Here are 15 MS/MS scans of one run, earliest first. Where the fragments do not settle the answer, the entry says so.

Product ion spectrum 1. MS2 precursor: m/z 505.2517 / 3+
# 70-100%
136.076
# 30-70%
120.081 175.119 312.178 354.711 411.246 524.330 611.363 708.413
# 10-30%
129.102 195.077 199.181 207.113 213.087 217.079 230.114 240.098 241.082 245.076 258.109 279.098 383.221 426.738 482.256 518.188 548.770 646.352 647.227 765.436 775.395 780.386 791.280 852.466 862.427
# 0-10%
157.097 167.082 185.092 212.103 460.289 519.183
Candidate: QEYDEAGPPIVHR selected as M+3
Reliability: high, 90%
Neutral mass: 1512.733 Da (M+3 peak) | Order taken from the database: Q1-E2, Y3-P9
Fragment ions:
mz,ion
136.076,Y immonium
175.119,y1
230.114,a2
240.098,b2-18
241.082,b2-17
258.109,b2
312.178,y2
411.246,y3
518.188,b4-18
524.330,y4
647.227,b5-18

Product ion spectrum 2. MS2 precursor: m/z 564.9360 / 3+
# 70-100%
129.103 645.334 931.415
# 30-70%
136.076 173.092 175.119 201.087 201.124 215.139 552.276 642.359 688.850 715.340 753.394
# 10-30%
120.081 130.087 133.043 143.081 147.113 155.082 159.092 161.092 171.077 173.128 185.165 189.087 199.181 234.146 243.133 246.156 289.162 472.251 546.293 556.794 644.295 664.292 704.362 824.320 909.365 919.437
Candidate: no peptide assigned
Neutral mass: 1691.786 Da

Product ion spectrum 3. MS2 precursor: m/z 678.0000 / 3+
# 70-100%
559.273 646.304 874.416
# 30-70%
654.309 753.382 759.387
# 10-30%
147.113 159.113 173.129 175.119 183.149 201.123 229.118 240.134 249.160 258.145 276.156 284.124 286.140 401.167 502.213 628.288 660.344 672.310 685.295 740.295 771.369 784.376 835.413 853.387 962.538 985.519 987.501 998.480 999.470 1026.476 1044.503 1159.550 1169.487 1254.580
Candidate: EEEKGVVTN[+0.9840]GLDLSPADEK selected as M+1
Reliability: high, 90%
Neutral mass: 2030.978 Da (M+1 peak) | Order taken from the database: E1-T8, N9-G10, P15-D17
Fragment ions:
mz,ion
147.113,y1
173.129,int VT-28
201.123,int VT
229.118,int LD
258.145,y2-18
276.156,y2
284.124,int PAD
286.140,int N[+0.9840]GL
401.167,int N[+0.9840]GLD
559.273,y5
628.288,y6-18
646.304,y6
654.309,b6-18
753.382,b7-18
759.387,y7
874.416,y8
987.501,y9
1026.476,b10-18
1159.550,y11
1254.580,b12-18

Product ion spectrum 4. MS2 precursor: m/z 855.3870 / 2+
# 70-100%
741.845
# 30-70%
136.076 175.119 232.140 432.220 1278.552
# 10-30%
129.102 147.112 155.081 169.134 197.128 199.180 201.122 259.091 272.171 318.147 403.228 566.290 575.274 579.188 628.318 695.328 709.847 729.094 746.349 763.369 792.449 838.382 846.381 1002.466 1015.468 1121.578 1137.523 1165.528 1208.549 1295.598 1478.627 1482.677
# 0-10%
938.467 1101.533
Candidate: [+27.9949]-YEEEVLSREDAEGR
Reliability: very low, 35%
Neutral mass: 1708.759 Da
Fragment ions:
mz,ion
136.076,Y immonium
175.119,y1
232.140,y2
432.220,y4
566.290,y10(2+)
579.188,b4
695.328,y12(2+)
846.381,p-18(2+)
1278.552,b10
1478.627,b12

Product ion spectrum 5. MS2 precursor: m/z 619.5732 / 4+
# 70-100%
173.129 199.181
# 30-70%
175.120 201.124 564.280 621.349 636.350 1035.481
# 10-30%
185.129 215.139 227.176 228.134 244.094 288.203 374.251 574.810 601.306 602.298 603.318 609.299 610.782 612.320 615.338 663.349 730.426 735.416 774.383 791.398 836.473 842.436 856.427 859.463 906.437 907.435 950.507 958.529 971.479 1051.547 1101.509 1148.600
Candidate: LIGDAAKN[+0.9840]QVAMNPTNTVFDAKR
Reliability: very low, 35%
Runners-up: LIGDAAKNQVAMN[+0.9840]PTNTVFDAKR, very low, 30%; LIGDAAKNQ[+0.9840]VAMNPTNTVFDAKR, very low, 10%; LIGDAAKNQVAMNPTNTVFDAKR selected as M+1, very low, 5%
Neutral mass: 2474.264 Da
Fragment ions (best match):
mz,ion
175.120,y1
199.181,a2
227.176,b2
244.094,int GDA
374.251,y3
574.810,y10(2+)
636.350,y5
735.416,y6
836.473,y7
950.507,y8
1051.547,y9
1148.600,y10

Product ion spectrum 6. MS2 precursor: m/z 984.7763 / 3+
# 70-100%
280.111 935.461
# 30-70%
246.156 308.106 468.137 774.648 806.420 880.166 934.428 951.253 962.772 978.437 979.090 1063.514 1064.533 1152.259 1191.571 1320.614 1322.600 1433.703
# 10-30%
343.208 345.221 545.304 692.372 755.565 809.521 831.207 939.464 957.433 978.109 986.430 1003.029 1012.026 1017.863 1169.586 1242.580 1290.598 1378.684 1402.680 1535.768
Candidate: C[+57.0215]FC[+57.0215]M[+15.9949]TDDKVDKTLEQQENFAEVAR selected as M+2
Reliability: very high, 99%
Neutral mass: 2951.307 Da (M+2 peak) | Order taken from the database: C1-F2, M4-D7, K8-T12, A20-E21, A23-R24
Fragment ions:
mz,ion
246.156,y2
280.111,a2
308.106,b2
345.221,y3
468.137,b3
545.304,y5
692.372,y6
806.420,y7
935.461,y8
962.772,p-64(3+)
978.109,p-18(3+)
978.437,p-17(3+)
1003.029,y17(2+)
1063.514,y9
1191.571,y10
1320.614,y11
1433.703,y12

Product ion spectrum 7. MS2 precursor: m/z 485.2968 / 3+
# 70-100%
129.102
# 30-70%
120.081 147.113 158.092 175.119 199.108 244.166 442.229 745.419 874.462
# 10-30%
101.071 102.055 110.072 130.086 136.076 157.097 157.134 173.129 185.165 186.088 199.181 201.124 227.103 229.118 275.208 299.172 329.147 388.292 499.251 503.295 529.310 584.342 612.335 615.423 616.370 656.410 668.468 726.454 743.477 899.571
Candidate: [+27.9949]-GKDLIGVQNLLKK
Reliability: high, 90%
Neutral mass: 1452.869 Da | Order taken from the database: G1-D3, N9-L10
Fragment ions:
mz,ion
101.071,Q immonium
129.102,y1-18
130.086,y1-17
147.113,y1
275.208,y2
329.147,b3
388.292,y3
442.229,b4
584.342,a6
612.335,b6
615.423,y5
726.454,y6-17
743.477,y6
899.571,y8

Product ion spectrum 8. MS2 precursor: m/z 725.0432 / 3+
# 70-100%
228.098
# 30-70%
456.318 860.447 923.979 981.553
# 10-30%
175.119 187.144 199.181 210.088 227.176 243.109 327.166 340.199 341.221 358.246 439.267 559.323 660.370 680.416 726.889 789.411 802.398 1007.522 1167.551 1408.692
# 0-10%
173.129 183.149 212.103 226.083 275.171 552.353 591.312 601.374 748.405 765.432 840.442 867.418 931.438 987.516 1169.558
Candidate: [+42.0106]-ANVPNKVIQC[+57.0215]FAETGQVQK
Reliability: high, 85%
Neutral mass: 2172.108 Da | Order taken from the database: A1-N2, P4-V7, I8-Q9, G15-V17, Q18-K19
Fragment ions:
mz,ion
210.088,b2-18
212.103,int PN
228.098,b2
275.171,y2
327.166,b3
340.199,int PNK
341.221,int VIQ
439.267,int VPNK
552.353,int PNKVI
559.323,y5
660.370,y6
748.405,b7-17
765.432,b7
789.411,y7
860.447,y8
923.979,y16(2+)
1007.522,y9
1167.551,y10
1408.692,y12

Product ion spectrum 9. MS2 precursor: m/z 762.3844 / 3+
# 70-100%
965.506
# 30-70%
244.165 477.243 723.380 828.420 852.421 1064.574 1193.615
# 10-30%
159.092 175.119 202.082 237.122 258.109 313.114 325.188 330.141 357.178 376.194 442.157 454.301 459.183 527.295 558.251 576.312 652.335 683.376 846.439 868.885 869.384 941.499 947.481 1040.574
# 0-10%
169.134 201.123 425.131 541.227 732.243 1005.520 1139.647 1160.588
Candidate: WTDENIDTVALKHFPNIDR selected as M+1
Reliability: low, 50%
Neutral mass: 2284.131 Da (M+1 peak)
Fragment ions:
mz,ion
159.092,W immonium
175.119,y1
941.499,y16(2+)
1139.647,y9

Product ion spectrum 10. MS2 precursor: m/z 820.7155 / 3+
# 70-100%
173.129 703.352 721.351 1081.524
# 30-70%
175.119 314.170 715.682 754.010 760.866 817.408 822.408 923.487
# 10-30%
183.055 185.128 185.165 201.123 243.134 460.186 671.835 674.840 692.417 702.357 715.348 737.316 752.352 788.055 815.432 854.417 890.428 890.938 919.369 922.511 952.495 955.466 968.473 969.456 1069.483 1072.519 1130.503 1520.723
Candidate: SLPELDRDKS[+79.9663]DSDTEGLLFSR
Reliability: low, 50%
Runners-up: SLPELDRDKSDS[+79.9663]DTEGLLFSR, very low, 35%
Positional isomers that this scan does not fully resolve.
Neutral mass: 2459.125 Da
Fragment ions (best match):
mz,ion
173.129,a2
175.119,y1
201.123,b2
692.417,y6
754.010,y19(3+)
788.055,p-98(3+)
854.417,y15-98(2+)
922.511,y8
968.473,y17-98(2+)
1081.524,y19-98(2+)
1130.503,y19(2+)

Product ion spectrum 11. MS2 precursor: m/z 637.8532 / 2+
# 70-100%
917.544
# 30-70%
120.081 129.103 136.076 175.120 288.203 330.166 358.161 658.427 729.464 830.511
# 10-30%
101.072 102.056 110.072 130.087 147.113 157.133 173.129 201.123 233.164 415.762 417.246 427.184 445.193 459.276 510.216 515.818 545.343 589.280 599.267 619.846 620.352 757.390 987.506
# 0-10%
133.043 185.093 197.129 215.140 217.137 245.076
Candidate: [+27.9949]-TDISTALKEIR
Reliability: high, 90%
Neutral mass: 1273.692 Da | Order taken from the database: T1-D2
Fragment ions:
mz,ion
102.056,a1
173.129,int IS-28
175.120,y1
201.123,int IS
245.076,b2
288.203,y2
330.166,a3
358.161,b3
415.762,y7(2+)
417.246,y3
427.184,b4-18
445.193,b4
459.276,y8(2+)
515.818,y9(2+)
545.343,y4
599.267,b6-18
658.427,y5
729.464,y6
830.511,y7
917.544,y8
987.506,b9

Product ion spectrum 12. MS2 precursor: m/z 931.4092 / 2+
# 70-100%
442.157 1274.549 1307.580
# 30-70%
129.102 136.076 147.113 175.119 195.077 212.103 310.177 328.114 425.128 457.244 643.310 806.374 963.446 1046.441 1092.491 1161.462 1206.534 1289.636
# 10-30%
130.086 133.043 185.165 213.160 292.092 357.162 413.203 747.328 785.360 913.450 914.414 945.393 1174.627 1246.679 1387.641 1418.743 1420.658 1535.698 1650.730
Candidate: NPDDITQE[+14.0157]EYGEFYK
Reliability: low, 45%
Runners-up: NPDDITQEE[+14.0157]YGEFYK, low, 45%
Positional isomers that this scan does not fully resolve.
Neutral mass: 1860.804 Da
Fragment ions (best match):
mz,ion
129.102,y1-18
130.086,y1-17
136.076,Y immonium
147.113,y1
195.077,b2-17
212.103,b2
310.177,y2
328.114,int PDD
425.128,b4-17
442.157,b4
457.244,y3
643.310,y5
806.374,y6
1206.534,y9
1307.580,y10
1420.658,y11
1535.698,y12
1650.730,y13

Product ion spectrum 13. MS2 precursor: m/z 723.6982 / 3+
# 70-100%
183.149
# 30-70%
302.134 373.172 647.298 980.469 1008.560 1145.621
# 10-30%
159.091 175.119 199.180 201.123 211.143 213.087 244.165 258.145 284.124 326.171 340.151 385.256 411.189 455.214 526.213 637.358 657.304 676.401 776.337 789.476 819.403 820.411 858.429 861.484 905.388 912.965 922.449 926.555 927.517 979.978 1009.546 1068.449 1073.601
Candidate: [+26.0157]-ALDEYYDKHFTEFVPLR
Reliability: high, 85%
Neutral mass: 2168.073 Da | Order taken from the database: A1-L2, Y5-D7, T11-V14, P15-L16
Fragment ions:
mz,ion
175.119,y1
183.149,a2
211.143,b2
326.171,b3
385.256,y3
455.214,b4
637.358,y10(2+)
861.484,y7
922.449,y14(2+)
979.978,y15(2+)
1008.560,y8
1145.621,y9

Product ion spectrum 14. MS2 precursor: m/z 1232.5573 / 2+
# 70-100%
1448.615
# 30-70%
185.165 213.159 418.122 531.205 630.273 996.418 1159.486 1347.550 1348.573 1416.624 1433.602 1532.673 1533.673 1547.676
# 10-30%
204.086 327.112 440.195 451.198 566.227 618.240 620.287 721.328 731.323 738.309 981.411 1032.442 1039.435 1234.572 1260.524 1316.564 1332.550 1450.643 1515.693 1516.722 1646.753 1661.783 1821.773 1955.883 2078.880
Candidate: LVSSPC[+57.0215]C[+57.0215]IVTSTYGW[+31.9898]TANMER
Reliability: high, 90%
Neutral mass: 2463.100 Da | Order taken from the database: L1-V2, P5-I8, G14-W15, A17-R21
Fragment ions:
mz,ion
185.165,a2
213.159,b2
418.122,int PC[+57.0215]C[+57.0215]
531.205,int PC[+57.0215]C[+57.0215]I
620.287,y5
630.273,int PC[+57.0215]C[+57.0215]IV
721.328,y6
731.323,int PC[+57.0215]C[+57.0215]IVT
996.418,y8
1039.435,y17(2+)
1159.486,y9
1260.524,y10
1347.550,y11
1448.615,y12
1450.643,b13-18
1547.676,y13

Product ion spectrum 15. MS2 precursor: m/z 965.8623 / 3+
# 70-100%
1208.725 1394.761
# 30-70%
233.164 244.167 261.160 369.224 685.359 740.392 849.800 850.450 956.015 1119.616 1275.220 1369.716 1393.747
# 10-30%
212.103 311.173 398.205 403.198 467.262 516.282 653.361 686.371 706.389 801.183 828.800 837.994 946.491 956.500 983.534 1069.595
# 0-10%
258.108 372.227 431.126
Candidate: IFSPNVVNLTLVDLPGM[+15.9949]TKVPVGDQPK selected as M+1
Reliability: low, 60%
Runners-up: IFSPNVVN[+0.9840]LTLVDLPGM[+15.9949]TKVPVGDQPK, very low, 20%; IFSPN[+0.9840]VVNLTLVDLPGM[+15.9949]TKVPVGDQPK, very low, 10%
A deamidated peptide is hard to tell from a heavier isotope of the unmodified one.
Neutral mass: 2894.565 Da (M+1 peak)
Fragment ions (best match):
mz,ion
212.103,int PN
233.164,a2
244.167,y2
261.160,b2
311.173,int PNV
372.227,y3
398.205,int SPNV
653.361,y13-64(2+)
685.359,y13(2+)
740.392,y7
849.800,y24(3+)
956.015,y18(2+)
1069.595,y20(2+)
1369.716,y13
1394.761,b13-18

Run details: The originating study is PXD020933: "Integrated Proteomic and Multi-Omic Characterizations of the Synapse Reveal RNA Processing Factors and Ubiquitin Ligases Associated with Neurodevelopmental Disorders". Organisms in this study: Homo sapiens and Mus musculus. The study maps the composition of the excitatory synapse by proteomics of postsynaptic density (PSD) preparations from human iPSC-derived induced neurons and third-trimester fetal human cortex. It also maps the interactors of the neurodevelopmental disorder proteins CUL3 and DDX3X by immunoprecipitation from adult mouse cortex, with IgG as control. enzyme=trypsin. MS2 spectra: HCD, acquired on Q Exactive.